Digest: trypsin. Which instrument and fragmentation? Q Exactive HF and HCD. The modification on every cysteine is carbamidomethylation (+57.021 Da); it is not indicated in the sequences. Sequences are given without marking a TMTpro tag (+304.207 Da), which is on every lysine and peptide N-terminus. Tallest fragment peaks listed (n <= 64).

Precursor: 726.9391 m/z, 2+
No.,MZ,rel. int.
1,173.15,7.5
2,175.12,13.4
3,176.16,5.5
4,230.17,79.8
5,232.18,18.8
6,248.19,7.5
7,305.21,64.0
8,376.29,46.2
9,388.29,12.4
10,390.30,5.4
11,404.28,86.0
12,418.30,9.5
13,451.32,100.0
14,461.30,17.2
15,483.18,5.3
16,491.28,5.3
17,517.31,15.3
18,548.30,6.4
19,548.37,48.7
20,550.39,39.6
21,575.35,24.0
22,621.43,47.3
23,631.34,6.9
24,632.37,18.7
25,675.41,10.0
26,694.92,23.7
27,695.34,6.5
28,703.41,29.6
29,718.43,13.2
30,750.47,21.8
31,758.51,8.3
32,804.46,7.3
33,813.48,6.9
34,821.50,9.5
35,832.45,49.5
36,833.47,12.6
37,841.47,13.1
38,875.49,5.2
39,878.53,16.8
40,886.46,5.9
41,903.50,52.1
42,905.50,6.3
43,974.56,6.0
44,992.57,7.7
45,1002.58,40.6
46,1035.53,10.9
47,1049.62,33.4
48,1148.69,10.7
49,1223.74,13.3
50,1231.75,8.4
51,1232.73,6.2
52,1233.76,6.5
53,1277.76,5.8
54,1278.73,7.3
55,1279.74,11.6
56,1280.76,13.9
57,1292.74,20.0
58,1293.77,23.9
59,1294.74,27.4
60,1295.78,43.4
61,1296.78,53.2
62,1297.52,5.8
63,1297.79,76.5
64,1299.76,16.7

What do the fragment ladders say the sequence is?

Precursor record: m/z 726.9391 | charge 2+ | neutral mass 1451.864 Da.

With water plus a proton (19.018) as the starting point, the y ladder from the C-terminus reads:
y1 451.32: +432.30 = K(+304.21)
y2 550.39: +99.07 = V
y3 621.43: +71.04 = A
y4 750.47: +129.04 = E
y5 821.50: +71.03 = A
y6 878.53: +57.03 = G
y7 992.57: +114.04 = N
Delta mass, final y ion to intact peptide (MH+): 460.30 = a gap (could be R, or G + V, after taking off the terminal +304.21, in either order)

b series from the N-terminal end, starting value H+ (1.007):
b1 404.28: +403.27 = V with the terminal +304.21
b2 461.30: +57.02 = G
b3 575.35: +114.05 = N
b4 632.37: +57.02 = G
b5 703.41: +71.04 = A
b6 832.45: +129.04 = E
Subtract the last b ion from the whole peptide (MH+, less water): 602.41 = an unresolved gap

With a calculated mass of 1451.859 Da, VGNGAEAVK is the matched peptide.

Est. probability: 99%
What each peak is:
305.21 cleaved tag
376.29 a_1
404.28 b_1
451.32 y_1
461.30 b_2
550.39 y_2
575.35 b_3
621.43 y_3
632.37 b_4
675.41 a_5
703.41 b_5
718.43 precursor-NH3^2
750.47 y_4
804.46 a_6
821.50 y_5
832.45 b_6
878.53 y_6
886.46 b_7-NH3
974.56 y_7-H2O
992.57 y_7